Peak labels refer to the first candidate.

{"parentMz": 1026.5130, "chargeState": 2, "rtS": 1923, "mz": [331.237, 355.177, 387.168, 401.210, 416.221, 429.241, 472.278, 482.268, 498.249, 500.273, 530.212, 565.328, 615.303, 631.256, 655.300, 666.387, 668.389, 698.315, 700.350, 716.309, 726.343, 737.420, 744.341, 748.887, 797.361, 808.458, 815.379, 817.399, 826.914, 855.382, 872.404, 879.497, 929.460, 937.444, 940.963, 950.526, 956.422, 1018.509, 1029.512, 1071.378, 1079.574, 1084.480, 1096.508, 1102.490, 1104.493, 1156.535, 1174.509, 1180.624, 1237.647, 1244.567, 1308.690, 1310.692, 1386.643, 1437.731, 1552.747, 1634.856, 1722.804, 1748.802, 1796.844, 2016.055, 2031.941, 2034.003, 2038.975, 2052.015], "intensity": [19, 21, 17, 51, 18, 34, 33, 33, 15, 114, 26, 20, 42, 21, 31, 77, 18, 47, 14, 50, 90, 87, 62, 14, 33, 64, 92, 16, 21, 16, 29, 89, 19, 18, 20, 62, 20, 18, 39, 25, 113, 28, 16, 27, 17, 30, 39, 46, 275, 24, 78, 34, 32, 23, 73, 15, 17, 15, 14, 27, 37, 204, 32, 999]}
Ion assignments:
y3: 331.237
b4: 401.210
a5: 472.278
b5-H2O: 482.268
b5: 500.273
y5: 565.328
b6: 615.303
y6: 666.387
b7-H2O: 726.343
y7: 737.420
b7: 744.341
b8-H2O: 797.361
y8: 808.458
b8: 815.379
y17-H2O++: 817.399
b9: 872.404
y9: 879.497
y10: 950.526
y11: 1079.574
b11-H2O: 1084.480
b11: 1102.490
y12: 1180.624
y13: 1237.647
b13: 1244.567
y14: 1308.690
b15: 1386.643
y15: 1437.731
y16: 1552.747
precursor: 2052.015
Likeliest peptide: ATLDVDEAGTEAAAATSFAIK 0.99
PTMs: none
Monoisotopic mass: 2051.0059 Da
Precursor error: +2.7 ppm
Bond coverage: 14 of 20
Neutral mass: 2051.011 Da
Order not shown by the fragments: A1-D4, S17-F18, A19-K21

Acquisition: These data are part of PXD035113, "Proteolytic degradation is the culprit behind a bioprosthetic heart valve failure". Source species: Homo sapiens. The digesting enzyme was trypsin. Note that the instrument was maXis.